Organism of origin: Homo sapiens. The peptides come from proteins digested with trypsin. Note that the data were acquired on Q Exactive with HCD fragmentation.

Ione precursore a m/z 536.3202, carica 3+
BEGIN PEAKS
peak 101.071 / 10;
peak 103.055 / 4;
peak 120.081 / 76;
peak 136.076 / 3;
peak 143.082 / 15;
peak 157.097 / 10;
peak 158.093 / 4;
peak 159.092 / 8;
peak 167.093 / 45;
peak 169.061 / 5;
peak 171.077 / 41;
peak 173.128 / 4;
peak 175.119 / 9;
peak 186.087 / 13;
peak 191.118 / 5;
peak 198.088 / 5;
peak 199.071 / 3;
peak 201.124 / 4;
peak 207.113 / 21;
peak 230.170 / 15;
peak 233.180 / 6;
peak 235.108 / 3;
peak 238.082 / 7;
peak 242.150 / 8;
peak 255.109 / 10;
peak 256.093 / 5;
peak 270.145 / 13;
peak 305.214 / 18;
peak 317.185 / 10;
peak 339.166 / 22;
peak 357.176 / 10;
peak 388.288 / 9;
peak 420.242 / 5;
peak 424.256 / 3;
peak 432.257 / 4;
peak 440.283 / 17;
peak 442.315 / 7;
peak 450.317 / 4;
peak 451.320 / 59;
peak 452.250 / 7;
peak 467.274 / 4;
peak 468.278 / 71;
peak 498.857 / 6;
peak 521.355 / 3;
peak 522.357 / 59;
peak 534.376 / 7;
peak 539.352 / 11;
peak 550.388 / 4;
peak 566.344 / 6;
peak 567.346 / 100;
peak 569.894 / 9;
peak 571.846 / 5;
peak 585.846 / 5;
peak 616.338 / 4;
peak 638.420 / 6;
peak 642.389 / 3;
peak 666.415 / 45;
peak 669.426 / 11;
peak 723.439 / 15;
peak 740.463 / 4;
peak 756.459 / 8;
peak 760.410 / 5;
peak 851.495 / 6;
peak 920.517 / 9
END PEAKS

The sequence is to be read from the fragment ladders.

For the precursor at m/z 536.3202 in charge state 3+, the neutral mass is 1605.939 Da.

y series | from C-terminus | start H2O + H+ (19.018):
y1 451.320: +432.302 = K(+304.21)
y2 522.357: +71.037 = A
y3 669.426: +147.069 = F
y4 756.459: +87.033 = S
Intact peptide (MH+) less the final y ion: 850.49 = an open gap

b ions read from the N-terminal end; the starting point is a proton (1.007):
b1 468.278: +467.271 = Y with the terminal +304.21
b2 567.346: +99.068 = V
b3 666.415: +99.069 = V
b4 723.439: +57.024 = G
b5 851.495: +128.056 = Q

This spectrum was matched to [TMTpro]-YVVGQSFAK[TMTpro], which has a computed mass of 1605.938 Da.

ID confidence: 0.99
Assigned peaks:
567.35 b2
120.08 Imm-F
468.28 b1
522.36 y2
451.32 y1
666.42 b3
207.11 internal SF-28
305.21 intact tag
440.28 a1
723.44 b4
186.09 internal GQ
539.35 a2
669.43 y3
157.10 internal VG
101.07 Imm-Q
920.52 b6-18
756.46 y4
638.42 a3
851.50 b5
158.09 internal GQ-28
136.08 Imm-Y
235.11 internal SF